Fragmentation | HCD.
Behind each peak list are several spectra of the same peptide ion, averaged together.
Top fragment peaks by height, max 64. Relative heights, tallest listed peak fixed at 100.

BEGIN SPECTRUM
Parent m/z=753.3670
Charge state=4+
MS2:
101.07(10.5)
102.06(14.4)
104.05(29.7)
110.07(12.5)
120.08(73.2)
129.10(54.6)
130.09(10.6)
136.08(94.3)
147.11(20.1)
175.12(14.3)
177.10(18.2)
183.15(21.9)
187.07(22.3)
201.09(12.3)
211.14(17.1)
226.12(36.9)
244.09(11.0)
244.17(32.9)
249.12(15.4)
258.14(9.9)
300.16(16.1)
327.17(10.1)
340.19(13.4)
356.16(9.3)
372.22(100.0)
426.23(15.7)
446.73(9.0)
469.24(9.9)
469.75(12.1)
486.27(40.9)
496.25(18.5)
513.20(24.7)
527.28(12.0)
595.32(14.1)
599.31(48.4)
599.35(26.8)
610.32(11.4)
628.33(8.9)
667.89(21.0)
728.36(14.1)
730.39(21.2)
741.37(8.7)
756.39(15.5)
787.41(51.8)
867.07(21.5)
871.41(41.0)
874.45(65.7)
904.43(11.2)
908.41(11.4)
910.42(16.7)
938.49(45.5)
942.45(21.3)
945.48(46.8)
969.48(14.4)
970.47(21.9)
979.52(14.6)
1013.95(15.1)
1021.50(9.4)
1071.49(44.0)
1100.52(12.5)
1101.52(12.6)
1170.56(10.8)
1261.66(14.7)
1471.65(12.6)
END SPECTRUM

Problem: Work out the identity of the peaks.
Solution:
m/z 372.22: y3
m/z 136.08: imm. Y
m/z 120.08: imm. F
m/z 874.45: y8
m/z 129.10: y1-H2O
m/z 787.41: y7
m/z 945.48: y9
m/z 1071.49: b11
m/z 871.41: b9
m/z 486.27: y4
m/z 226.12: internal-PQ
m/z 104.05: imm. M
m/z 599.35: y5
m/z 187.07: internal-DA
m/z 942.45: b10
m/z 730.39: y6
m/z 147.11: y1
m/z 496.25: internal-KYGF
m/z 910.42: b18++
m/z 300.16: internal-AEV
m/z 426.23: b5
m/z 756.39: b8
m/z 102.06: imm. E
m/z 1471.65: b15
m/z 201.09: internal-AE
m/z 527.28: b6
m/z 610.32: b7-H2O
m/z 244.09: internal-QD
m/z 1170.56: b12
m/z 130.09: y1-NH3
m/z 101.07: imm. Q
m/z 327.17: internal-PTGA
m/z 469.24: y4-NH3
m/z 258.14: y2-NH3
m/z 628.33: b7

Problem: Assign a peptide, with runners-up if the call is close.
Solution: VPTGATTQDAEVDDAKYGFVASGMLNPQK (prob. 95%)

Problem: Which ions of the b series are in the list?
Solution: b5, b6, b7, b8, b9, b10, b11, b12, b15 and b18.

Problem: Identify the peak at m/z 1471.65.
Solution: m/z 1471.65 = b15; the first 15 residues (VPTGATTQDAEVDDA), charge 1+.